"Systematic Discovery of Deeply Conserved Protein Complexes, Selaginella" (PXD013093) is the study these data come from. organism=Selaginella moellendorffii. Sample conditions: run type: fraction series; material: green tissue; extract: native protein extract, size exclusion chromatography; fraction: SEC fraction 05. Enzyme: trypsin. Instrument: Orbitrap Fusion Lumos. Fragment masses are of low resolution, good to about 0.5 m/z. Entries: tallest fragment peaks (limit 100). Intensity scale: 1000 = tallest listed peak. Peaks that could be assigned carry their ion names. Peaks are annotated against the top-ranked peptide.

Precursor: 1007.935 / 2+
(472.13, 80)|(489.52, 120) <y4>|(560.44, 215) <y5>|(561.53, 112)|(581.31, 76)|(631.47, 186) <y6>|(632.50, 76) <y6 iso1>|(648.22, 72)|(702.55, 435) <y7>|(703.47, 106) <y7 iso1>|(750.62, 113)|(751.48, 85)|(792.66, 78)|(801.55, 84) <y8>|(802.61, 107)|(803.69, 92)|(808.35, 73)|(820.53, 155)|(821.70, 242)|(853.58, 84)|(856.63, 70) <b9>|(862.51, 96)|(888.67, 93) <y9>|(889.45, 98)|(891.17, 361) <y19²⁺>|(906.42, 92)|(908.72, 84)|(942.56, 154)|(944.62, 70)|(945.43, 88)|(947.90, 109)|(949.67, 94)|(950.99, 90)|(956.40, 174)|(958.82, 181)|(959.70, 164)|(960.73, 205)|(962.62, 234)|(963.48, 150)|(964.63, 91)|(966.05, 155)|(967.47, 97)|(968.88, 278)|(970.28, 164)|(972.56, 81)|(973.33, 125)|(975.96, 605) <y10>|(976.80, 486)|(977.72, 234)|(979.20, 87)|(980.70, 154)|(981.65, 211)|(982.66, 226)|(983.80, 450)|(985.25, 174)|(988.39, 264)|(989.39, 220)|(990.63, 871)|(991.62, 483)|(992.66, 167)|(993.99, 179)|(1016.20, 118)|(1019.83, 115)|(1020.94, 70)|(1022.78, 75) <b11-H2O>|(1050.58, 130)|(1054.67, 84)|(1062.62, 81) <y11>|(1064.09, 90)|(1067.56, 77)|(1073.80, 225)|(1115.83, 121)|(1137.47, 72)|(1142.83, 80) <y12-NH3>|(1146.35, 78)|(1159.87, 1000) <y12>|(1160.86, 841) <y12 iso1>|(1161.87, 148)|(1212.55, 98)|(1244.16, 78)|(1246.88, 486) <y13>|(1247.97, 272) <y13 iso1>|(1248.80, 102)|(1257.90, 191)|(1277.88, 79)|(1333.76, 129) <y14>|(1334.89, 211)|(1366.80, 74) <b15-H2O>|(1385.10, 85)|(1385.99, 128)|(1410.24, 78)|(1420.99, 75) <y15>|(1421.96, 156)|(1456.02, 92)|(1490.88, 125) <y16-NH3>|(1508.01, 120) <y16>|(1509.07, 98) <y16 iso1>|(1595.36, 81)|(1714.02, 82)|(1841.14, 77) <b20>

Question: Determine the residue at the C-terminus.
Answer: The residue is arginine (R).

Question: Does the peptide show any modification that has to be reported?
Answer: Yes, it is modified: oxidation on M2.

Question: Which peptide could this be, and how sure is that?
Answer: {"SM[Oxidation]EGSSSSSPSSSVAAANAER": 0.99}

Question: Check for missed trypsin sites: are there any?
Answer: None present.

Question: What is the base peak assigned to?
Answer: m/z 1159.87 is due to y12, that is, the last 12 residues (PSSSVAAANAER), charge 1+.